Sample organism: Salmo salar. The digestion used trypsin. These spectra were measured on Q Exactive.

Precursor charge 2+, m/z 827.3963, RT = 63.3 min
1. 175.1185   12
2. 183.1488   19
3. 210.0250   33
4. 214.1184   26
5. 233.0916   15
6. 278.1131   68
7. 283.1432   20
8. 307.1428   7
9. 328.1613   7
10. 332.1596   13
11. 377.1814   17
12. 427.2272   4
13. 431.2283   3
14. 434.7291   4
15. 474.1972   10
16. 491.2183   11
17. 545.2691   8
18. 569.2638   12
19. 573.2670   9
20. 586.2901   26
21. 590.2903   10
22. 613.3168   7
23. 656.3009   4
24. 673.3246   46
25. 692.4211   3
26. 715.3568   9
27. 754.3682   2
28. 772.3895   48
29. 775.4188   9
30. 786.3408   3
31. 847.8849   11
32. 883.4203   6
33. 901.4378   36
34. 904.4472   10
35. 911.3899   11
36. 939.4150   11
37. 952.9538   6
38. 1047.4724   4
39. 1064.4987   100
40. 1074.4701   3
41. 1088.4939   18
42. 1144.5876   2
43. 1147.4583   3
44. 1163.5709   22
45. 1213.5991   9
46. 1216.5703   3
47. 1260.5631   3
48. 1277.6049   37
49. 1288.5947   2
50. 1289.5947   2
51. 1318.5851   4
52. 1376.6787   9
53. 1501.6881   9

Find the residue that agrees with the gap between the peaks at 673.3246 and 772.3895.
Gap: 99.0649 | Match: valine (V) | Residue mass: 99.0684

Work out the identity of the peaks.
y1 = 175.12, y5 = 586.29, y6 = 673.32, y7 = 772.39, y8 = 901.44, y9 = 1064.50, y10 = 1163.57, y11 = 1277.60, y12 = 1376.68, b2 = 278.11, b3 = 377.18, b4 = 491.22, b5 = 590.29, y5-NH3 = 569.26, y6-NH3 = 656.30, y8-H2O = 883.42, y9-NH3 = 1047.47, y11-NH3 = 1260.56, b4-NH3 = 474.20, b5-NH3 = 573.27, int(NV) = 214.12, int(NVN) = 328.16, int(NVNV) = 427.23

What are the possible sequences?
YNVNVYEVSPQGER - 0.99

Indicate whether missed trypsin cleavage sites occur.
Zero missed sites.